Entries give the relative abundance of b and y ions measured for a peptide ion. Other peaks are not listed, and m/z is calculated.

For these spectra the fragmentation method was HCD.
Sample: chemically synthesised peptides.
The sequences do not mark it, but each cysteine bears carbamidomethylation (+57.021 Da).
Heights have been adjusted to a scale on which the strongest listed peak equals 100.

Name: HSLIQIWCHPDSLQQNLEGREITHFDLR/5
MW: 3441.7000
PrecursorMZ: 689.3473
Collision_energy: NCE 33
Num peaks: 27
175.119 33 y1+
225.098 34 b2+
288.203 100 y2+
290.166 9 b5++
338.182 12 b3+
344.182 12 y8+++
344.182 12 y5++
403.230 7 y3+
451.266 18 b4+
550.298 23 y4+
579.325 15 b5+
622.331 10 y10++
686.852 20 y11++
687.357 31 y5+
692.409 17 b6+
724.366 6 y18+++
737.848 12 b12++
743.394 24 y12++
788.405 11 y6+
794.390 14 b13++
800.416 30 y13++
802.403 9 y20+++
858.420 11 b14++
864.445 21 y14++
928.474 12 y15++
1038.519 9 b8+
1134.572 12 y19++

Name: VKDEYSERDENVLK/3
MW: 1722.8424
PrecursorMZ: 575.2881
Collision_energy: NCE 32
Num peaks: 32
147.113 18 y1+
228.171 6 b2+
260.197 12 y2+
343.198 3 b3+
359.265 1 y3+
437.243 1 y7++
472.240 1 b4+
473.308 2 y4+
501.764 1 y8++
504.243 1 b8++
545.280 2 y9++
561.757 1 b9++
602.351 3 y5+
626.278 2 b10++
626.812 9 y10++
635.304 1 b5+
683.299 21 b11++
691.333 16 y11++
717.378 1 y6+
722.336 1 b6+
732.834 7 b12++
748.847 100 y12++
789.376 1 b13++
812.894 22 y13++
873.479 1 y7+
1002.521 1 y8+
1089.553 1 y9+
1251.549 1 b10+
1252.617 1 y10+
1365.592 1 b11+
1381.659 1 y11+
1464.660 1 b12+

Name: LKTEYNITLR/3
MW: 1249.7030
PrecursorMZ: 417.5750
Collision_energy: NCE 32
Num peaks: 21
144.605 1 y2++
175.119 38 y1+
195.129 1 y3++
236.642 1 b4++
242.186 7 b2+
251.671 1 y4++
288.203 40 y2+
318.174 1 b5++
375.195 1 b6++
389.251 100 y3+
472.277 4 b4+
482.261 1 b8++
502.335 26 y4+
569.317 2 y9++
616.378 9 y5+
635.340 3 b5+
749.383 6 b6+
779.441 3 y6+
862.467 1 b7+
908.484 1 y7+
1009.531 2 y8+

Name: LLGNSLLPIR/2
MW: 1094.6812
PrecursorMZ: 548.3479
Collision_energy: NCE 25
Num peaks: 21
175.119 4 y1+
227.175 47 b2+
284.197 8 b3+
288.203 1 y2+
349.732 1 y6++
385.256 50 y3+
398.240 6 b4+
406.753 1 y7++
435.264 1 y8++
485.272 6 b5+
491.806 11 y9++
498.340 27 y4+
598.356 5 b6+
611.424 19 y5+
698.456 19 y6+
711.440 3 b7+
808.493 1 b8+
812.499 9 y7+
869.520 100 y8+
921.577 1 b9+
982.604 7 y9+

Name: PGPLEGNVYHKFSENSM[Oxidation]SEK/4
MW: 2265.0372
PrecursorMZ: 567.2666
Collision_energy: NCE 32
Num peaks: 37
147.113 45 y1+
155.081 100 b2+
252.134 10 b3+
363.187 24 y3+
365.218 35 b4+
447.203 9 y11+++
476.242 14 b13+++
494.261 36 b5+
501.558 14 y12+++
510.223 20 y4+
519.256 8 b14+++
534.580 11 y13+++
551.282 46 b6+
557.271 7 b15+++
586.281 7 b16+++
591.602 11 y15+++
596.809 9 b11++
597.255 34 y5+
601.772 27 y10++
665.325 55 b7+
670.301 84 y11++
672.311 16 y17+++
704.662 63 y18+++
711.298 39 y6+
723.669 26 y19+++
751.833 88 y12++
764.394 39 b8+
778.381 21 b14++
801.367 21 y13++
886.899 40 y15++
927.372 20 y8+
951.420 43 y16++
952.436 26 b17++
1007.962 28 y17++
1074.441 35 y9+
1202.536 20 y10+
1339.595 7 y11+

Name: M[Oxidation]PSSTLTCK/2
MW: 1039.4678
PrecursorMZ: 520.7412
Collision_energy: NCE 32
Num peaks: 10
147.113 54 y1+
245.095 70 b2+
307.143 74 y2+
332.127 11 b3+
408.191 96 y3+
447.223 72 y8++
521.275 56 y4+
622.323 49 y5+
709.355 90 y6+
893.440 100 y8+

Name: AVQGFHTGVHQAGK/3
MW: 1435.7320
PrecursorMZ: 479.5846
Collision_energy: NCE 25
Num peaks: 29
147.113 1 y1+
171.113 32 b2+
204.134 3 y2+
270.648 2 y5++
275.171 3 y3+
299.171 7 b3+
320.182 1 y6++
348.693 1 y7++
356.193 1 b4+
399.217 3 y8++
403.230 3 y4+
467.746 8 y9++
503.261 1 b5+
517.762 1 b10++
540.289 5 y5+
541.281 6 y10++
569.791 70 y11++
581.791 1 b11++
617.310 3 b12++
633.821 100 y12++
639.357 1 y6+
640.320 1 b6+
645.821 1 b13++
683.355 8 y13++
696.379 5 y7+
797.426 6 y8+
897.458 1 b9+
934.485 1 y9+
1081.554 1 y10+

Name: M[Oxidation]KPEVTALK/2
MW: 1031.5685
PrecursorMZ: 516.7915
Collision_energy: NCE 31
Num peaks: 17
147.113 10 y1+
260.197 4 y2+
276.138 18 b2+
331.234 4 y3+
351.678 1 b6++
379.226 6 y7++
387.197 1 b7++
432.282 5 y4+
443.274 2 y8++
531.350 6 y5+
601.301 1 b5+
660.393 3 y6+
702.349 1 b6+
757.445 100 y7+
773.386 6 b7+
885.540 2 y8+
886.470 3 b8+

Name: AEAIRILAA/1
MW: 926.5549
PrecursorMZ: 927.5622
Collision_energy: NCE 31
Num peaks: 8
272.124 39 b3+
541.309 80 b5+
654.393 17 b6+
656.445 17 y6+
727.482 100 y7+
767.477 17 b7+
838.515 51 b8+
856.525 92 y8+

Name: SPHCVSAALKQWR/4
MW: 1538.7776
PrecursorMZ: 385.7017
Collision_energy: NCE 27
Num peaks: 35
161.579 2 b3++
175.119 19 y1+
185.092 8 b2+
241.594 5 b4++
245.132 3 y3++
291.129 8 b5++
309.180 25 y4++
320.519 2 y8+++
322.151 11 b3+
334.645 7 b6++
361.198 24 y2+
365.722 36 y5++
370.163 2 b7++
401.240 65 y6++
436.759 87 y7++
452.572 48 y11+++
455.896 8 b12+++
480.275 100 y8++
482.182 21 b4+
484.922 62 y12+++
489.257 78 y3+
529.809 10 y9++
581.250 11 b5+
609.824 33 y10++
617.352 71 y4+
668.282 3 b6+
678.354 11 y11++
683.340 2 b12++
730.436 30 y5+
739.319 3 b7+
801.473 16 y6+
810.356 3 b8+
872.510 3 y7+
959.542 6 y8+
1058.611 2 y9+

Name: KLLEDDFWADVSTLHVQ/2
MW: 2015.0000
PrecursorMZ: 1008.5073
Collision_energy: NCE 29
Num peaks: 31
147.076 12 y1+
242.186 10 b2+
246.145 14 y2+
355.270 15 b3+
383.204 76 y3+
484.313 12 b4+
496.288 14 y4+
559.779 1 b9++
597.336 14 y5+
599.340 19 b5+
617.293 7 b10++
666.827 14 b11++
684.367 37 y6+
710.343 2 b12++
714.367 27 b6+
783.436 25 y7+
817.409 2 b14++
861.435 23 b7+
885.938 100 b15++
898.463 24 y8+
935.473 64 b16++
969.500 39 y9+
1047.515 22 b8+
1118.552 14 b9+
1155.579 29 y10+
1233.579 21 b10+
1302.648 13 y11+
1332.647 11 b11+
1417.675 6 y12+
1532.702 5 y13+
1633.811 6 b14+